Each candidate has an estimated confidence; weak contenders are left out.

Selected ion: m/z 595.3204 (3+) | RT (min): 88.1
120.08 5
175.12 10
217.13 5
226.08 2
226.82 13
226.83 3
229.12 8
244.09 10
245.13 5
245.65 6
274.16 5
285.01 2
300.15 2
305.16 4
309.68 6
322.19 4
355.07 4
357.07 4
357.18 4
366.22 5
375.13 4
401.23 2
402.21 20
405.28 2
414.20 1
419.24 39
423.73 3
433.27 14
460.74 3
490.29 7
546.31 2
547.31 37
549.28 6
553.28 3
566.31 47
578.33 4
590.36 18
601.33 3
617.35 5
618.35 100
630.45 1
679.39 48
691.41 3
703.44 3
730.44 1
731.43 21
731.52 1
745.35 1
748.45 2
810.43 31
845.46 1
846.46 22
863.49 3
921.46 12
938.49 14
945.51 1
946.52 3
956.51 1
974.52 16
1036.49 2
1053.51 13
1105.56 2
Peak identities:
m/z 175.12: y1
m/z 322.19: y2
m/z 419.24: y3
m/z 566.31: y4
m/z 679.39: y5
m/z 810.43: y6
m/z 938.49: y7
m/z 1053.51: y8
m/z 433.27: b1
m/z 490.29: b2
m/z 547.31: b3
m/z 618.35: b4
m/z 731.43: b5
m/z 846.46: b6
m/z 974.52: b7
m/z 1105.56: b8
m/z 305.16: y2-17
m/z 401.23: y3-18
m/z 402.21: y3-17
m/z 549.28: y4-17
m/z 921.46: y7-17
m/z 1036.49: y8-17
m/z 601.33: b4-17
m/z 956.51: b7-18
m/z 405.28: a1
m/z 590.36: a4
m/z 703.44: a5
m/z 946.52: a7
m/z 217.13: internal FP-28
m/z 229.12: internal LD
m/z 244.09: internal DQ
m/z 245.13: internal FP
m/z 300.15: internal ALD
m/z 357.18: internal LDQ
m/z 375.13: internal DQM
m/z 120.08: imm F
Best hit: (tmtpro)-QGGALDQMLFPFR
Confidence in the match: confident, 99%
Could also be: none
Modified residues: a TMTpro tag on the N-terminus; Molecular formula: C75[13C]7H127N19[15N]2O21S; Theoretical neutral mass: 1782.9412 Da; Mass error: -1.0 ppm; Backbone bonds with an ion: 12 of 12; Residues whose order the peaks leave open: none

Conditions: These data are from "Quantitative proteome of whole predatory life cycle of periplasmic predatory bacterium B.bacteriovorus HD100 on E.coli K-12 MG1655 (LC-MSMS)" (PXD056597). Species of origin: Bdellovibrio bacteriovorus HD100. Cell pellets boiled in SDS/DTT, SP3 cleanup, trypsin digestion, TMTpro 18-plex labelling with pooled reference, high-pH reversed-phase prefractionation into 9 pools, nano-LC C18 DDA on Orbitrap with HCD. Proteolytic enzyme: trypsin. Note that the instrument was Orbitrap Fusion Lumos.